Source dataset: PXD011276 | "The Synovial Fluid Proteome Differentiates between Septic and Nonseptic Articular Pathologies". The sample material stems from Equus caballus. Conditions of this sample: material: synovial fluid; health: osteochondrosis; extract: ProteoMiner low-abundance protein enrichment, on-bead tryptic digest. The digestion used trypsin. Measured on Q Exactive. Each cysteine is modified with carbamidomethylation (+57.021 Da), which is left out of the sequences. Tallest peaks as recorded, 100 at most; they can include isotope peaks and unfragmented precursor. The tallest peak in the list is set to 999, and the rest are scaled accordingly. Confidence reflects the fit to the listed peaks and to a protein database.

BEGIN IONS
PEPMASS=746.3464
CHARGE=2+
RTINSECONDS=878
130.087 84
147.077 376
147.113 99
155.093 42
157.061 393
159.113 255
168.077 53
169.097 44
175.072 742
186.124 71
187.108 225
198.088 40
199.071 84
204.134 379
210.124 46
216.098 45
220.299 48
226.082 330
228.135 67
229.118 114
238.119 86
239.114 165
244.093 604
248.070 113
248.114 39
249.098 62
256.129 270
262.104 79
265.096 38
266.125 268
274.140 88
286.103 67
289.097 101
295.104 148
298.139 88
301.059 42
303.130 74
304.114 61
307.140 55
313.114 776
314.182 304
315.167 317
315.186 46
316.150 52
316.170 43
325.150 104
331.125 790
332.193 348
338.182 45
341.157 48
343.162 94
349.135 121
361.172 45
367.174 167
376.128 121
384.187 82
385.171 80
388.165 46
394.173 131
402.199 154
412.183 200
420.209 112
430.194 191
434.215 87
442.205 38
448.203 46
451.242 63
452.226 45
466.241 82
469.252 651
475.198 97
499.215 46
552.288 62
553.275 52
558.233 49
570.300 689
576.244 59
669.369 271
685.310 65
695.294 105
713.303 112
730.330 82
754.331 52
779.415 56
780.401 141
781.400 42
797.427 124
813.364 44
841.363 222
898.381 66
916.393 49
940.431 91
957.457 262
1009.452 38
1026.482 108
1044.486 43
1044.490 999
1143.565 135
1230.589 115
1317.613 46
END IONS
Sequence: SSSSVSCQVTHQGK - 0.99
Mods: only the fixed ones
Calculated monoisotopic mass: 1490.6784 Da
Precursor mass error: -0.1 ppm
Explained intensity: 70%
Protein: Immmunoglobulin lambda light chain variable region (IGL, A0A0A1E6M0)
Location: 212-225
Protein's organism: Equus caballus
Measured neutral mass: 1490.678 Da
Assigned peaks:
| m/z | ion |
|---|---|
| 130.087 | y1-NH3 |
| 147.077 | a2 |
| 147.113 | y1 |
| 157.061 | b2-H2O |
| 175.072 | b2 |
| 186.124 | y2-H2O |
| 187.108 | y2-NH3 |
| 204.134 | y2 |
| 228.135 | QV internal |
| 239.114 | TH internal |
| 244.093 | b3-H2O |
| 248.070 | SC internal |
| 256.129 | SSV-H2O internal |
| 262.104 | b3 |
| 266.125 | HQ internal |
| 274.140 | SSV internal |
| 289.097 | CQ internal |
| 314.182 | y3-H2O |
| 315.167 | y3-NH3 |
| 315.186 | y3-H2O isotope |
| 316.170 | y3-NH3 isotope |
| 331.125 | b4-H2O |
| 332.193 | y3 |
| 338.182 | VTH internal |
| 349.135 | b4 |
| 361.172 | SSSV internal |
| 367.174 | THQ internal |
| 376.128 | SCQ internal |
| 388.165 | CQV internal |
| 420.209 | a5 |
| 430.194 | b5-H2O |
| 448.203 | b5 |
| 451.242 | y4-H2O |
| 452.226 | y4-NH3 |
| 466.241 | QVTH internal |
| 469.252 | y4 |
| 475.198 | VSCQ internal |
| 552.288 | y5-H2O |
| 553.275 | y5-NH3 |
| 570.300 | y5 |
| 669.369 | y6 |
| 779.415 | y7-H2O |
| 780.401 | y7-NH3 |
| 781.400 | y7-NH3 isotope |
| 797.427 | y7 |
| 940.431 | y8-NH3 |
| 957.457 | y8 |
| 1026.482 | y9-H2O |
| 1044.490 | y9 |
| 1143.565 | y10 |
| 1230.589 | y11 |
| 1317.613 | y12 |